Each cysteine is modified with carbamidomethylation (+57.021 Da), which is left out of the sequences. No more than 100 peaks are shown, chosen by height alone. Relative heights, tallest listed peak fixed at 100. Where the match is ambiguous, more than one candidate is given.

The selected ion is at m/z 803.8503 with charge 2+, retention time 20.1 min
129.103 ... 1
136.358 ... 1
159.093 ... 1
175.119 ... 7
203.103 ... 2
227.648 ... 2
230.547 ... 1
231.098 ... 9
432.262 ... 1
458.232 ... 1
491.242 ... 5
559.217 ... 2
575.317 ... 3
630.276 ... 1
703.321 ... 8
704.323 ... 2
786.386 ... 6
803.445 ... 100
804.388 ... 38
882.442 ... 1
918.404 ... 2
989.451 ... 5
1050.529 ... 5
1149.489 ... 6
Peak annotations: 175.119 -> y1 +R | 491.242 -> y4 +GVC | 703.321 -> y6 +PD | 918.404 -> y8 +NT | 989.451 -> y9 +A | 1149.489 -> y10 +C | 231.098 -> b2 +TE | 458.232 -> b4 +VQ | 630.276 -> y11-H2O++ | 203.103 -> a2 | 704.323 -> y6 13C
Best candidate: TEVQCANTPDGVCR (99%)
Modified residues: only the fixed ones; Cleavages seen: 7 of 13; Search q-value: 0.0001; Species: Myxococcus xanthus; Observed mass: 1605.686 Da; Order taken from the database: T1-E2, V3-Q4, N7-T8, P9-D10, G11-C13

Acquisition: The sample derives from Myxococcus xanthus DK 1622. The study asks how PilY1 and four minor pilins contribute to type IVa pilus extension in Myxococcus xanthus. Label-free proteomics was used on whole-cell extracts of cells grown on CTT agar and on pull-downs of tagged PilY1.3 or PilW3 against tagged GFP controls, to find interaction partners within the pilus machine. Proteins were subjected to digestion with trypsin. Spectra were acquired on Q Exactive.